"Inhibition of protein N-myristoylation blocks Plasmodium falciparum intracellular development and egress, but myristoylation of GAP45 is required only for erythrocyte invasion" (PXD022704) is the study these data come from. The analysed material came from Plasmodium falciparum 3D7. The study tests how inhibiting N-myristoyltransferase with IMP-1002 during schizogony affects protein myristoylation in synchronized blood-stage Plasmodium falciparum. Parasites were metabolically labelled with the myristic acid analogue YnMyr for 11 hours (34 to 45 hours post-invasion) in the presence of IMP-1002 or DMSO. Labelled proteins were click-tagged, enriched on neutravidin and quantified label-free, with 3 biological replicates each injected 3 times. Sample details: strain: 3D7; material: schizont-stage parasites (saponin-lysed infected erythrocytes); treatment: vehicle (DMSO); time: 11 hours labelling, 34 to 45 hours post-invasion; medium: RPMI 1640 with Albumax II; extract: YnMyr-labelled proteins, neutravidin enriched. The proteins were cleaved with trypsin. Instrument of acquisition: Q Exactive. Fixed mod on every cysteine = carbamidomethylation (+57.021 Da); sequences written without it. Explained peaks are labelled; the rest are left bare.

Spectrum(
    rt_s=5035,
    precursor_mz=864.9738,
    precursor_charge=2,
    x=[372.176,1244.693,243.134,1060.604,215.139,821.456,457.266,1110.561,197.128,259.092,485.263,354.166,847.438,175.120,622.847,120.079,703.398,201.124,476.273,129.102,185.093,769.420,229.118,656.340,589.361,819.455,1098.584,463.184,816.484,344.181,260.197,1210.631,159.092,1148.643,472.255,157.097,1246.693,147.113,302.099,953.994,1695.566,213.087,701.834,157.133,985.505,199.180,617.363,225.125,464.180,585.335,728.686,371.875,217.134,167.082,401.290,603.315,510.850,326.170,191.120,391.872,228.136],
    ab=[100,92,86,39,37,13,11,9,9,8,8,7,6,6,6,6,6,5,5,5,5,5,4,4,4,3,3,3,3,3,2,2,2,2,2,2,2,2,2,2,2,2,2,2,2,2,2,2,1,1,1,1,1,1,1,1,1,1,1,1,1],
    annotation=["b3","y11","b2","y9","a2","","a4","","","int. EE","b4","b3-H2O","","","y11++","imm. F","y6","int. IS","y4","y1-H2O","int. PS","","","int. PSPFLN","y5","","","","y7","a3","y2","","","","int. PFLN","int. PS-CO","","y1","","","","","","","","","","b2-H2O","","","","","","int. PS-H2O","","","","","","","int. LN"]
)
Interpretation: LEEIPSPFLNISEIK [high]
Chemical formula: C80H129N17O25 | Matched intensity: 82% | Cleavages seen: 10 of 14 | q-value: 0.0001 | Protein match: Uncharacterized protein (PF3D7_1315300, Q8IEG2) | Position in protein: 305-319 | Species: Plasmodium falciparum